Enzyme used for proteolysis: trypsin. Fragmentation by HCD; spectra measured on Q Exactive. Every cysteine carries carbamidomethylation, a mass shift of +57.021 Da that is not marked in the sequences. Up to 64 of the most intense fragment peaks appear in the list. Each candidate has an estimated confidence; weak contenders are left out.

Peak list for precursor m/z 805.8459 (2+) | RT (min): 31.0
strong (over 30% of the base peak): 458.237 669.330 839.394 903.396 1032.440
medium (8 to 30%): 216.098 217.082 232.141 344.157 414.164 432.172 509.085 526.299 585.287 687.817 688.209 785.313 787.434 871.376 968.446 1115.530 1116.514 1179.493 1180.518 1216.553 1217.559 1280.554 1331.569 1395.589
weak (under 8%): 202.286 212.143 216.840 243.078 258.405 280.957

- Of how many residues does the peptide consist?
  14 residues long.

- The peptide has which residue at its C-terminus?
  Residue: arginine (R).

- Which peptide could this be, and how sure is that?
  {"NTDTFESM(ox)PNPEGR": "near certain"}

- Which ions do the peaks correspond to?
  [(216.098, "b_2"), (217.082, "internal-TD"), (232.141, "y_2"), (344.157, "y_3-NH3"), (414.164, "b_4-H2O"), (432.172, "b_4"), (458.237, "y_4"), (669.330, "y_6"), (839.394, "y_8-CH4SO"), (903.396, "y_8"), (968.446, "y_9-CH4SO"), (1032.440, "y_9"), (1179.493, "y_10"), (1216.553, "y_11-CH4SO"), (1217.559, "y_11-CH4SO iso1"), (1280.554, "y_11"), (1395.589, "y_12")]

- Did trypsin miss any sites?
  Missed sites: 0.

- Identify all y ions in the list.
  y2, y4, y6, y8, y9, y10, y11 and y12.

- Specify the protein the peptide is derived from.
  Receptor tyrosine-protein kinase erbB-2 (ERBB2, P04626), residues 275 to 288.